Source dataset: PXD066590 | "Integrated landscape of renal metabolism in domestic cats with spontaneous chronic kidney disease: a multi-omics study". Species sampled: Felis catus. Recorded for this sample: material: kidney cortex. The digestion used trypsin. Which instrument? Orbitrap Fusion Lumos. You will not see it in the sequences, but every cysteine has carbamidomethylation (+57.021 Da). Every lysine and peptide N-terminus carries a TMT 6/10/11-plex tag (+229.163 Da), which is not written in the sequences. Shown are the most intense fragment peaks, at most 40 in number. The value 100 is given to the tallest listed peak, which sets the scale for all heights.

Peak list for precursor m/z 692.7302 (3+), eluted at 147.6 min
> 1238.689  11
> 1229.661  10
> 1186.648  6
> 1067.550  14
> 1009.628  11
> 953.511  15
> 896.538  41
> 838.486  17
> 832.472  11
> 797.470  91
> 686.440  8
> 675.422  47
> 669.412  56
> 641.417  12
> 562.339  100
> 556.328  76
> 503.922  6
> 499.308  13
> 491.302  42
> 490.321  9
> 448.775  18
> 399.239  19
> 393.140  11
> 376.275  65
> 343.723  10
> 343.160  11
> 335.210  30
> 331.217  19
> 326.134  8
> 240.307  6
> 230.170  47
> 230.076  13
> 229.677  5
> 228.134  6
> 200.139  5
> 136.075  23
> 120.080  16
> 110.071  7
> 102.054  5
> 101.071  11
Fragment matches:
376.275  y1+
491.302  y2+
562.339  y3+
675.422  y4+
838.486  y5+
953.511  y6+
1067.550  y7+
331.217  b1+
499.308  b3+
556.328  b4+
669.412  b5+
797.470  b6+
896.538  b7+
1009.628  b8+
1238.689  b10+
641.417  a5+
200.139  internal QV-CO
228.134  internal QV
230.076  internal ND
343.160  internal LND
393.140  internal NDY
101.071  imm. Q
136.075  imm. Y
230.170  whole tag
Suggested sequence: TPAGLQVLNDYLADK
Assignment confidence: near certain
Mods: only the fixed ones; Molecular formula: C88[13C]8H156N20[15N]2O28; Error: +0.9 ppm; Explained intensity: 81%; Backbone bonds with an ion: 13 of 14; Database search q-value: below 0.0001; Species: Felis catus; Measured neutral mass: 2075.169 Da; Order not shown by the fragments: P2-A3